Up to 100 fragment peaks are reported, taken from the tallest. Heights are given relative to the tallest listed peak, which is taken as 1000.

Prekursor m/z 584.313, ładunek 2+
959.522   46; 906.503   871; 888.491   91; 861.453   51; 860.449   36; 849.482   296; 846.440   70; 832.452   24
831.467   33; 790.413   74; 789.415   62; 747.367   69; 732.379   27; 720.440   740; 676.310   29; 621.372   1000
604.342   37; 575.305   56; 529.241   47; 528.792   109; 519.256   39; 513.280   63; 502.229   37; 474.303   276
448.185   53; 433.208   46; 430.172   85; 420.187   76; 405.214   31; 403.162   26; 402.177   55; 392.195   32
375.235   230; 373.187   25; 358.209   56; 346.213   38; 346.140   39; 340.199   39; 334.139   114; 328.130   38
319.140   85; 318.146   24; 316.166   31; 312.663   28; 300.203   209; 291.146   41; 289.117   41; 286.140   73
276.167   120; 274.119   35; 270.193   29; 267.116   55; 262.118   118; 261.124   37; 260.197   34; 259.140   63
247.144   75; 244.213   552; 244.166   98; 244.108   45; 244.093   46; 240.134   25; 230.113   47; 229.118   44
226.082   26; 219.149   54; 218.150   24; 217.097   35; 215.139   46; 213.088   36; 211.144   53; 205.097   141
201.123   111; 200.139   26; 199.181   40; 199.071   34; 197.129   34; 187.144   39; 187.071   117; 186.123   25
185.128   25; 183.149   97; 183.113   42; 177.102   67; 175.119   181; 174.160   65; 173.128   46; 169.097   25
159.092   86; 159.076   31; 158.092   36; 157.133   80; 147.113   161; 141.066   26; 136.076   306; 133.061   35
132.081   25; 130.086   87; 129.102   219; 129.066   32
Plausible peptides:
1. GGFGEVFVVTR (prob. 99%)
Chemical formula: C54H82N14O15
Intensity explained: 59%
Backbone bonds with an ion: 8 of 10
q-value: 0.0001
Species: Entamoeba histolytica
Observed mass: 1166.611 Da
Explained peaks: 158.092 y_1-NH3, 159.076 internal GE-CO, 173.128 internal VT-CO, 175.119 y_1, 177.102 internal GF-CO, 183.113 internal VT-H2O, 187.071 internal GE, 201.123 internal VT, 205.097 internal GF, 219.149 internal VF-CO, 229.118 internal EV, 244.108 b_3-H2O, 247.144 internal VF, 259.140 y_2-NH3, 262.118 b_3, 276.167 y_2, 286.140 internal GEV, 291.146 a_4, 319.140 b_4, 334.139 internal FGE, 346.213 internal VFV, 358.209 y_3-NH3, 375.235 y_3, 420.187 a_5, 430.172 b_5-H2O, 433.208 internal FGEV, 448.185 b_5, 474.303 y_4, 529.241 b_6-H2O, 575.305 prec-H2O(2+), 604.342 y_5-NH3, 621.372 y_5, 676.310 b_7-H2O, 720.440 y_6, 831.467 y_7-H2O, 832.452 y_7-NH3, 849.482 y_7, 888.491 y_8-H2O, 906.503 y_8

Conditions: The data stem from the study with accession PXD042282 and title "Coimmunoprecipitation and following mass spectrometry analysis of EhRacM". This sample is of Entamoeba histolytica HM-1:IMSS origin. The digest was prepared with trypsin. The instrument used was Orbitrap Fusion Lumos.